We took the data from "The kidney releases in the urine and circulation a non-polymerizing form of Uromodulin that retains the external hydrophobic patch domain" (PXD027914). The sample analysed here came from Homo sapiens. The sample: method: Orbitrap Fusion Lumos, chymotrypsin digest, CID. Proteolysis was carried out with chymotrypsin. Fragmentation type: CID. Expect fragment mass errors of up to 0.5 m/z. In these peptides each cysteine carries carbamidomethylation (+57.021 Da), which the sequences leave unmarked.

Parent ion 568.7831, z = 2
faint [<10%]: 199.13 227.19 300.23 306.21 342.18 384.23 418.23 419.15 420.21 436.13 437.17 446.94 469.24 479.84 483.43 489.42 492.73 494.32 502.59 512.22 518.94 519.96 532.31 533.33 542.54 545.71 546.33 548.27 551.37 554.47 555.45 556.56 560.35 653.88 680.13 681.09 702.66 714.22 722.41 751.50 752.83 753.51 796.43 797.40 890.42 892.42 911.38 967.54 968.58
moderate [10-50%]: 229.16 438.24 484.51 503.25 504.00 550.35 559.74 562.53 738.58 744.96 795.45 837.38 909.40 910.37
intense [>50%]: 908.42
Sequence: ILDGGHEDAPL (confidence 99%)
Modifications: none | Elemental formula: C49H77N13O18 | Precursor mass error: +0.6 ppm | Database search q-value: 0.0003 | From protein: Cubilin (CUBN, O60494) | Residues: 1682-1692 | Taxon: Homo sapiens | Measured neutral mass: 1135.552 Da | Termini: one end was not made by the enzyme
Ion assignments: 199.13 -> a2; 227.19 -> b2; 229.16 -> y2; 300.23 -> y3; 342.18 -> b3; 419.15 -> b8++; 438.24 -> b5-H2O; 503.25 -> b10++ or y10-H2O++; 512.22 -> y10++; 559.74 -> precursor-H2O++; 722.41 -> b7; 795.45 -> y8; 796.43 -> y8 iso1; 837.38 -> b8; 890.42 -> b9-H2O; 892.42 -> y9-H2O; 908.42 -> b9; 909.40 -> b9 iso1; 910.37 -> y9; 911.38 -> y9 iso1